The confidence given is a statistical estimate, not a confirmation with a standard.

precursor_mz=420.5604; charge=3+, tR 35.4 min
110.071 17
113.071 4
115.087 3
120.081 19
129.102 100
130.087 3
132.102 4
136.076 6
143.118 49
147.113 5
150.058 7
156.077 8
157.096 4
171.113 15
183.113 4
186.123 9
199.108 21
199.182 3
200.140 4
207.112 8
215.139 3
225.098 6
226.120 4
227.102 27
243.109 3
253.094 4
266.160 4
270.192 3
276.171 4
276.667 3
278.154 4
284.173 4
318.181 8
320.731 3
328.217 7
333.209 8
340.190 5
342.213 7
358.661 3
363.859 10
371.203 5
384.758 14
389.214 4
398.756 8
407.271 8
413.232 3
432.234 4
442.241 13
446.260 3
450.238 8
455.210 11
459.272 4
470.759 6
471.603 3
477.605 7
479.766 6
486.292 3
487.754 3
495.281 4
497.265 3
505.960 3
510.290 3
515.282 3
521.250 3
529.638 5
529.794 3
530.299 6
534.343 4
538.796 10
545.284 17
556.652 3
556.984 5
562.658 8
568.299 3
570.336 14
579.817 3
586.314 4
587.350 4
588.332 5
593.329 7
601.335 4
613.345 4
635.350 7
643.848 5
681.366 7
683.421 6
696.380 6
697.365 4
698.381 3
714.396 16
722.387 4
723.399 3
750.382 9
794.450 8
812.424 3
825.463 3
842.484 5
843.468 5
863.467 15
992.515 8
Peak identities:
* 150.06 = y1
* 278.15 = y2
* 450.24 = y4
* 635.35 = y6
* 318.18 = y6^2+
* 750.38 = y7
* 863.47 = y8
* 432.23 = y8^2+
* 992.52 = y9
* 545.28 = y10^2+
* 363.86 = y10^3+
* 171.11 = b2
* 510.29 = b5
* 487.75 = y9-H2O^2+
* 143.12 = a2
* 340.19 = internal-PEL
Candidate: AVPELDGKTAKM
Assignment confidence: confident
Formula: C54H94N14O18S
Calculated mass: 1258.6591 Da
Precursor mass error: +0.2 ppm
Protein: Ubiquitin-fold modifier-conjugating enzyme 1 (UFC1, Q9Y3C8)
Protein's organism: Homo sapiens
Observed mass: 1258.659 Da
Residues whose order the peaks leave open: A1-V2, G7-K8, T9-A10

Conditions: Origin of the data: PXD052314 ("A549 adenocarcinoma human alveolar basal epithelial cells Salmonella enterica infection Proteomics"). Organisms in this study: Escherichia coli and Homo sapiens. Sample conditions: strain: A549; material: cells. These are peptides measured without any protease digest. Instrument and fragmentation method: Orbitrap Exploris 480, HCD.